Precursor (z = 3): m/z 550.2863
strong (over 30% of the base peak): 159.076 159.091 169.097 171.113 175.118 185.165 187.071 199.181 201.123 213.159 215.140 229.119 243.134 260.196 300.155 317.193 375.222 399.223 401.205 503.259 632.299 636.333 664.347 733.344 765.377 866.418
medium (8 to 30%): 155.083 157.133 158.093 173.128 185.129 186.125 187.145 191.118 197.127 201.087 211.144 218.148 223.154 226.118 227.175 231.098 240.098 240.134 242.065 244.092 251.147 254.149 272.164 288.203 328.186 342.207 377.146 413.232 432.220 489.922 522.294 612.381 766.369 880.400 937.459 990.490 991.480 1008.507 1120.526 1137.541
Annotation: 159.076 = a2 | 187.071 = b2 | 260.196 = y2 | 272.164 = a3 | 300.155 = b3 | 328.186 = int. DIV | 375.222 = y3 | 377.146 = int. NFD | 399.223 = b4 | 522.294 = y4 | 636.333 = y5 | 765.377 = y6 | 866.418 = y7 | 937.459 = y8 | 990.490 = y9-H2O | 991.480 = y9-NH3 | 1008.507 = y9 | 1120.526 = y10-NH3 | 1137.541 = y10
Ranked matches:
1. ADIVIEAATENFDLK, very high
PTMs: none
Calculated mass: 1647.8356 Da
Precursor mass error: +0.9 ppm
Intensity explained: 30%
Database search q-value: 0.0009
Protein: 3-hydroxybutyryl-CoA dehydrogenase (hbdA, Q1LRX8)
Protein positions: 83-97

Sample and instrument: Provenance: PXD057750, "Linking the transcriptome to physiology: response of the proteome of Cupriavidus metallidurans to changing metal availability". The origin of the sample is Cupriavidus metallidurans CH34. Experimental condition: medium: Tris-buffered mineral salt medium with sodium gluconate. Proteolysis: trypsin. Instrument = Orbitrap Exploris 480; fragmentation = HCD.